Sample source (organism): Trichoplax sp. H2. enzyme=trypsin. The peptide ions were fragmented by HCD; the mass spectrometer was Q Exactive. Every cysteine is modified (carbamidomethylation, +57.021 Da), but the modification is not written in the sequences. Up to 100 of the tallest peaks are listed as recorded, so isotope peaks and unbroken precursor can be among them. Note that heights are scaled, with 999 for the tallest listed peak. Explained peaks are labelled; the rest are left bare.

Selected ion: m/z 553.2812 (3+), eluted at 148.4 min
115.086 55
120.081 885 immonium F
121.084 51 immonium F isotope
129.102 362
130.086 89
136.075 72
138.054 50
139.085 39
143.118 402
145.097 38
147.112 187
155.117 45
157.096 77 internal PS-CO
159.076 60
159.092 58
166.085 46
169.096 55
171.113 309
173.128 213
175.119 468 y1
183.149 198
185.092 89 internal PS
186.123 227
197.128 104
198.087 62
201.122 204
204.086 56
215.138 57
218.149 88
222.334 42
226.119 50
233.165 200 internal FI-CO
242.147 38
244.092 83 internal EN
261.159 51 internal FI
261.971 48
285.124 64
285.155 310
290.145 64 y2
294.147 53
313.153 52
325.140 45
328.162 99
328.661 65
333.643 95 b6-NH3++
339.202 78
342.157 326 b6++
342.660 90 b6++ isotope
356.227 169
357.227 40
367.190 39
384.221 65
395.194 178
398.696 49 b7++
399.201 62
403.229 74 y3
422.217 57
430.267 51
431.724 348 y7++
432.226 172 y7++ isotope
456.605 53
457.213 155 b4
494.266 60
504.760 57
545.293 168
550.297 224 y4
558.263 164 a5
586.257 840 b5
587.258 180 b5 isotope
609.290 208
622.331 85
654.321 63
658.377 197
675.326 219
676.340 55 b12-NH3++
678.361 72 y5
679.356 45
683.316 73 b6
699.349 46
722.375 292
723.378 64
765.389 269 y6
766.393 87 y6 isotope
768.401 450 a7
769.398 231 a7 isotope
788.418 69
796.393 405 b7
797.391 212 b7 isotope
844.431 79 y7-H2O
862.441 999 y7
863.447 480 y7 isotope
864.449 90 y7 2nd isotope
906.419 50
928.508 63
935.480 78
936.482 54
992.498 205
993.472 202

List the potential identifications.
GRENEPLPSQFIDR, probability 99%

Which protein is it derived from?
Perlecan-like perl 1 protein (perl 1, A0A0F6QN00, Trichoplax adhaerens), residues 2117 to 2130.

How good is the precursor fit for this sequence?
Expected m/z 553.2813; deviation -0.1 ppm.

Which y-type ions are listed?
y1, y2, y3, y4, y5, y6 and y7.

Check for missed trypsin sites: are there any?
n = 1; after R2.